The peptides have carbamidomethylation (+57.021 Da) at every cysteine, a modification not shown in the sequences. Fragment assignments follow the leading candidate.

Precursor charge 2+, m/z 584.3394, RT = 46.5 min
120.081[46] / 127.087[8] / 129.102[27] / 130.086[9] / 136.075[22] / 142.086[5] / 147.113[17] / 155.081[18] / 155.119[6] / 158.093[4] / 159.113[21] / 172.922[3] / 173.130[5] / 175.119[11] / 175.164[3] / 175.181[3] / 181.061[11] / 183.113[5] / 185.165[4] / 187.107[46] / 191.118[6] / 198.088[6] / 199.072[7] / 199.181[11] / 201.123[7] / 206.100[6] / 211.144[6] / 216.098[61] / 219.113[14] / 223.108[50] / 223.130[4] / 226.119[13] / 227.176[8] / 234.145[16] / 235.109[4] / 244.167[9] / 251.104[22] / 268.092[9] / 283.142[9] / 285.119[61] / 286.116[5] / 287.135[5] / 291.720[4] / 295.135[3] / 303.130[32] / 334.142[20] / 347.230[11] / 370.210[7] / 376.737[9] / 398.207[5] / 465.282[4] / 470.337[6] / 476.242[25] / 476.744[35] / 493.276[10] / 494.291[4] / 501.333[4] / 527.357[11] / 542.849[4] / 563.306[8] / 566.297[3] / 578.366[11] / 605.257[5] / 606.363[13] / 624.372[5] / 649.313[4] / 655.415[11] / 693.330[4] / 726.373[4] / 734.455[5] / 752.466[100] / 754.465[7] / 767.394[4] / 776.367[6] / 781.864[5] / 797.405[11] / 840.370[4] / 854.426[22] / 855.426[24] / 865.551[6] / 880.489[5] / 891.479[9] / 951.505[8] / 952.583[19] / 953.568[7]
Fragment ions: y1 +K (147.113); y4 +PII (470.337); y5 +G (527.357); y7 +GA (655.415); y8 +P (752.466); y8²⁺ (376.737); y9 +L (865.551); y10 +S (952.583); b2 +SQ (216.098); b3 +S (303.130); y1-H2O (129.102); y1-NH3 (130.086); b2-H2O (198.088); b2-NH3 (199.072); b3-H2O (285.119); b4-H2O (398.207); int(PGA) (226.119); int(PGAG) (283.142); int(PGAGPI) (493.276)
Peptide: SQSLPGAGPIIK (confidence 0.99)
Molecular formula: C52H90N14O16; Calculated monoisotopic mass: 1166.6659 Da; Precursor error: -1.4 ppm; Matched intensity: 38%; Bonds covered: 7 of 11; Stretches of unproven order: S1-Q2, G6-A7, P9-I11

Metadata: Proteins were proteolysed with trypsin. The mass spectrometer used for acquisition was Q Exactive HF.